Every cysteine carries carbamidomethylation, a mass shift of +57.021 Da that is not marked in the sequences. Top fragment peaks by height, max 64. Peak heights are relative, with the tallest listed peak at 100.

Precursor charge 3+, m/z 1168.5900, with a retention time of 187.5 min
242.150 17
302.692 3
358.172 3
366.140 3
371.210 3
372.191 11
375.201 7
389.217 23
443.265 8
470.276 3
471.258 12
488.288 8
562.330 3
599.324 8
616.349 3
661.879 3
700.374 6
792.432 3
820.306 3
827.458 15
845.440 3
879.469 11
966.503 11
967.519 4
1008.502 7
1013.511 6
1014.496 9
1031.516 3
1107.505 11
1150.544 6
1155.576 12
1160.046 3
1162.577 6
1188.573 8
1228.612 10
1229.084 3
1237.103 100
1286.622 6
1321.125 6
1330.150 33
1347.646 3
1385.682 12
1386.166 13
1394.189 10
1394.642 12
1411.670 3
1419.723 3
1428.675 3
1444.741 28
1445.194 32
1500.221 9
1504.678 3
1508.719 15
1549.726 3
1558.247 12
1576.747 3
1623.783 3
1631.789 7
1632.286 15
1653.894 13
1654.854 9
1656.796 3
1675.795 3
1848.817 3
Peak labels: 562.330 y10++; 661.879 y12++; 1653.894 y15; 827.458 y15++; 966.503 y17++; 1188.573 y21++; 1237.103 y22++; 1330.150 y23++; 1394.189 y24++; 1508.719 y26++; 1558.247 y27++; 1631.789 y28++; 242.150 b2; 389.217 b3; 488.288 b4; 616.349 b5; 845.440 b7; 1031.516 b8; 1228.612 y22-NH3++; 1321.125 y23-H2O++; 1385.682 y24-NH3++; 1500.221 y26-NH3++; 1549.726 y27-NH3++; 371.210 b3-H2O; 372.191 b3-NH3; 470.276 b4-H2O; 471.258 b4-NH3; 599.324 b5-NH3; 700.374 b6-NH3; 1013.511 b8-H2O; 1014.496 b8-NH3; 1656.796 b29-NH3++; 1162.577 precursor-H2O+++; 358.172 int. QTQ; 375.201 int. FVQ; 1632.286 y28++ M+1
Shortlist:
* QLFVQTQWPSNQDYDSIMAQTGLPRPEVVR, probability 90%
Mods: none | Chemical formula: C155H239N43O48S | Bonds covered: 12 of 29 | From protein: Zinc fingers and homeoboxes protein 3 (ZHX3, Q9H4I2) | Residues: 781-810 | Measured neutral mass: 3502.748 Da

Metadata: The sample analysed here came from Homo sapiens. Peptides were generated by digestion with trypsin. How were the ions fragmented? By HCD.